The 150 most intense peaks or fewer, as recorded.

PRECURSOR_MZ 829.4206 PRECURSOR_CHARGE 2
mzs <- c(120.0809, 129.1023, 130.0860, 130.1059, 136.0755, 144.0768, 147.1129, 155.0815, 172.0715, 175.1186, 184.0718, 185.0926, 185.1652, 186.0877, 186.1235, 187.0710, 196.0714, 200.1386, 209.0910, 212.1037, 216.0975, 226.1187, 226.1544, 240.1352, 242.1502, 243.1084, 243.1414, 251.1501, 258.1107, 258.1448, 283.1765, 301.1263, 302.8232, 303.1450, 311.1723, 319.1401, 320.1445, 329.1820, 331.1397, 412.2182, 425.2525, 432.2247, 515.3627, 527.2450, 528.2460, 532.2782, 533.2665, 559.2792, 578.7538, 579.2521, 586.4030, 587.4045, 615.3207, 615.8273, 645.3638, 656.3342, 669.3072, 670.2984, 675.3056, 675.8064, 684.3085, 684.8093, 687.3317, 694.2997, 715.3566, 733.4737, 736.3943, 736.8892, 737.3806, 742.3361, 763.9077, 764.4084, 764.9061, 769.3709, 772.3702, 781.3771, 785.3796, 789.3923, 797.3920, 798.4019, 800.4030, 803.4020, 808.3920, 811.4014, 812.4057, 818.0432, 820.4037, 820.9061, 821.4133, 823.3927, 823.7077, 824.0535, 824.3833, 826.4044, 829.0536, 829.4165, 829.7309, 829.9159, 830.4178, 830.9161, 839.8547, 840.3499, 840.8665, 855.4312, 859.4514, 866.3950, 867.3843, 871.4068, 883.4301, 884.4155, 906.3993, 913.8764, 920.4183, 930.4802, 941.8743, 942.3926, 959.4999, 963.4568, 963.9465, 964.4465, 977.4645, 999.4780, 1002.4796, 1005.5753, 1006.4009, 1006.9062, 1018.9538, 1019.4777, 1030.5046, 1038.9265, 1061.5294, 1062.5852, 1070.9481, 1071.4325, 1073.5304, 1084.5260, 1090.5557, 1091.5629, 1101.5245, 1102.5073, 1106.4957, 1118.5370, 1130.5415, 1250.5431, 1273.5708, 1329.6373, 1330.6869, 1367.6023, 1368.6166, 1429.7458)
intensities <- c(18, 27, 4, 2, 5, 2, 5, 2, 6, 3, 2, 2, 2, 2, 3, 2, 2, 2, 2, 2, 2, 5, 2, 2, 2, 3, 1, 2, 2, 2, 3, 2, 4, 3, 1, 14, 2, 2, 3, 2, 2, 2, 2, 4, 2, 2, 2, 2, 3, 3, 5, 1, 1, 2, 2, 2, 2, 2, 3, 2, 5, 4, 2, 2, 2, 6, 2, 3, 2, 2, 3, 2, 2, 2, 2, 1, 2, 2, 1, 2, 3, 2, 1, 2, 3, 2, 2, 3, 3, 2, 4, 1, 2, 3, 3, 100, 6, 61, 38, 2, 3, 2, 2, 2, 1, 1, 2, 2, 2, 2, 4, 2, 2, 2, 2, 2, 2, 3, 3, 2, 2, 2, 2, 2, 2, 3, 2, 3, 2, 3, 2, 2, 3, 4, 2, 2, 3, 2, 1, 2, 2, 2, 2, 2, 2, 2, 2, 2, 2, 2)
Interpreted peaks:
imm. F	120.0809
imm. Y	136.0755
y1	175.1186
b2	187.0710
y4-17	425.2525
b9^2+	527.2450
y10^2+	615.3207
y10^2+ 13C	615.8273
b6	656.3342
y12^2+	736.3943
y12^2+ 13C	736.8892
b7-18	785.3796
b7	803.4020
prec-18^2+	820.4037
prec-17^2+	820.9061
prec-17^2+ 13C	821.4133
prec^2+	829.4165
prec^2+ 13C	829.9159
prec^2+ 13C2	830.4178
prec^2+ 13C3	830.9161
y7	855.4312
y9	1073.5304
b11	1273.5708
ID: GELERAFSYYGPLR (confidence 99%)
Calculated monoisotopic mass: 1656.8260 Da | Matched intensity: 44% | Cleavages seen: 8 of 13 | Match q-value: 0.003 | Source protein: Serine/arginine-rich splicing factor 7 (Srsf7, Q8BL97) | Position in protein: 54-67 | Stretches of unproven order: G1-E2, L3-E4, S8-Y9, Y10-G11, P12-L13

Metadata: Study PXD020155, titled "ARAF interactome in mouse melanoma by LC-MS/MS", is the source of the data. Sample origin: Mus musculus. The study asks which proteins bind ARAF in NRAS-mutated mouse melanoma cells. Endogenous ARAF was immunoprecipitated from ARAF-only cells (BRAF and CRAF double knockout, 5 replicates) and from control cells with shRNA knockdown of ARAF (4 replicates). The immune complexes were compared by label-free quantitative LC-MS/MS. Experimental condition: strain: NRAS-mutated mouse melanoma cells; material: cultured melanoma cells; medium: HAM F-12 with 10% fetal bovine serum; extract: anti-ARAF immunoprecipitation, on-bead tryptic digest. Protease used: trypsin. Acquisition details: instrument Q Exactive HF-X, fragmentation HCD.